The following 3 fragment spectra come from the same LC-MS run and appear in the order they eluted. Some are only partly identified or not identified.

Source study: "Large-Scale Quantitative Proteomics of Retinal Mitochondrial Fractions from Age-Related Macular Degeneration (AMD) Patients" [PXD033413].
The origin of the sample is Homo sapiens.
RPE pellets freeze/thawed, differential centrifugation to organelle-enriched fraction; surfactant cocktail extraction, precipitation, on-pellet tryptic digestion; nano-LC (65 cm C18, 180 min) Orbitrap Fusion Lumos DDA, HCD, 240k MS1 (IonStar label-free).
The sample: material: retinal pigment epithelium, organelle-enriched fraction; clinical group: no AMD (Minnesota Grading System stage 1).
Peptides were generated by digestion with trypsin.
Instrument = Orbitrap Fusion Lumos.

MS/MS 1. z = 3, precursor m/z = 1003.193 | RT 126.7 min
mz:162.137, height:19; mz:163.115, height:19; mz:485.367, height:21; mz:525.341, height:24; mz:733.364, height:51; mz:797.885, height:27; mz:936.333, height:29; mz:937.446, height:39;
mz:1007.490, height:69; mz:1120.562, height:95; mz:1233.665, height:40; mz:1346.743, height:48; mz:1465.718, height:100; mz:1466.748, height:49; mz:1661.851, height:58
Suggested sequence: HIAQLAGNSDLILPVPAFNVIN(-nh3)GGSHAGNK
Conf.: speculative
Runners-up: HIAQLAGNSDLILPVPAFNVINGGSHAGN(-nh3)K (speculative)
Same sequence; the site is what is uncertain.
Marked peaks, assuming the first: 733.36 = y(15)++, 937.45 = y(10)+, 1007.49 = b(10)+, 1120.56 = b(11)+, 1233.67 = b(12)+, 1346.74 = b(13)+, 1465.72 = y(15)+, 1661.85 = y(17)+

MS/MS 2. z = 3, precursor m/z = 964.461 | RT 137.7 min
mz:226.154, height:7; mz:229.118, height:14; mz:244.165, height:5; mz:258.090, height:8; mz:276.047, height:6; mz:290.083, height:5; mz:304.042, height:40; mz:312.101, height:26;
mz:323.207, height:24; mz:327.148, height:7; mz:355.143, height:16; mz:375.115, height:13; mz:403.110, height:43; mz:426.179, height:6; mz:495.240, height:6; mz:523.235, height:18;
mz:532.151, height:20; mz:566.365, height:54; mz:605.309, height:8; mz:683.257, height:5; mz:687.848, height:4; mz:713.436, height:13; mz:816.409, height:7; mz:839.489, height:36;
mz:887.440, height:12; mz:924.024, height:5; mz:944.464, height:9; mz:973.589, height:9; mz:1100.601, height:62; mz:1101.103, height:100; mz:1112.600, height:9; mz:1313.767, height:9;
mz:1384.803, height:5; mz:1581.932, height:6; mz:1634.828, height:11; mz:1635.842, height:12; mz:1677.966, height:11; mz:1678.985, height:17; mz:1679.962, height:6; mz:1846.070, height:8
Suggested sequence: C(pyrocam)C(cam)VEC(cam)PPC(cam)PAPPVAGPSVFLFPPKPK
Conf.: tentative
Marked peaks: 226.15 = y(2)-H2O+, 229.12 = internal VE, 244.17 = y(2)+, 258.09 = internal C(cam)P, 276.05 = a(2)+, 304.04 = b(2)+, 323.21 = internal PPK, 355.14 = internal C(cam)PP, 375.12 = a(3)+, 403.11 = b(3)+, 426.18 = internal PC(cam)PA, 523.24 = internal PPC(cam)PA, 532.15 = b(4)+, 566.37 = y(5)+, 713.44 = y(6)+, 839.49 = y(16)++, 973.59 = y(8)+, 1100.60 = y(21)++, 1101.10 = y(21)++ 13C, 1313.77 = y(12)+, 1384.80 = y(13)+, 1677.97 = y(16)+, 1846.07 = y(18)+

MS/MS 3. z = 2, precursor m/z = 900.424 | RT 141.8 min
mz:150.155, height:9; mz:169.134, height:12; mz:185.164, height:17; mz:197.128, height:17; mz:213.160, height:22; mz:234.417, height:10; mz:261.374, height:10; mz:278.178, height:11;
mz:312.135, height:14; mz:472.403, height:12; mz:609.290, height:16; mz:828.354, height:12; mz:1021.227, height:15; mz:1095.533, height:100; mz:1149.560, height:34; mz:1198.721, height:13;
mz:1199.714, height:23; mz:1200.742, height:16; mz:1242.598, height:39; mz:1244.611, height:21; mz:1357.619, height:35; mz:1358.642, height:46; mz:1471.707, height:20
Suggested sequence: GNGTIDFPEFLTMMAR
Conf.: good
Marked peaks: 312.14 = b(4)-H2O+, 609.29 = y(5)+, 1095.53 = y(9)+, 1242.60 = y(10)+, 1357.62 = y(11)+